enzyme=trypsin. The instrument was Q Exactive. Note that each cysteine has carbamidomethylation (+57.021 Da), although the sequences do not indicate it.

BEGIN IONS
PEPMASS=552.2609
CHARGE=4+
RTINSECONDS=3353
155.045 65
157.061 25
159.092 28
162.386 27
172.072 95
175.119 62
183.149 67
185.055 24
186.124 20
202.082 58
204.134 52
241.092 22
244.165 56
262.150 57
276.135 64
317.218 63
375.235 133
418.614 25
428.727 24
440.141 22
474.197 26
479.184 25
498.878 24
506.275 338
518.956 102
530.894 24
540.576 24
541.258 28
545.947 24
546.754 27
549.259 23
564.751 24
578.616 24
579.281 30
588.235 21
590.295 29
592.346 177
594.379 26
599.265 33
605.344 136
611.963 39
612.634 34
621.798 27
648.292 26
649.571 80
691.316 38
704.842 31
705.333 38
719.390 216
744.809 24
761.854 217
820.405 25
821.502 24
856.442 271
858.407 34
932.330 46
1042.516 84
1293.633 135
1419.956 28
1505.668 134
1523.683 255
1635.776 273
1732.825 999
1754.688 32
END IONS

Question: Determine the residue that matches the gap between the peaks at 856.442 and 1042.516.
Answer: A difference of 186.074 is observed; it matches tryptophan (W), residue mass 186.079.

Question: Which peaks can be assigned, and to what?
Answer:
y1 +R: 175.119
y2 +S: 262.150
y3 +I: 375.235
y4 +M: 506.275
y5 +V: 605.344
y6 +N: 719.390
y7 +H: 856.442
y7++: 428.727
y8 +W: 1042.516
y9++ +H: 590.295
y10 +N: 1293.633
y11++ +D: 704.842
y12++ +N: 761.854
y13 +L: 1635.776
y14 +P: 1732.825
y15+++ +T: 611.963
b2 +GN: 172.072
b5 +SNT: 474.197
y12-NH3: 1505.668
y14-NH3++: 858.407
b2-NH3: 155.045
b3-H2O: 241.092
internal NS: 202.082
internal PLNDNH: 691.316
imm W: 159.092

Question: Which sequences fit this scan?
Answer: GNSNTPLNDNHWHNVMISR [99%]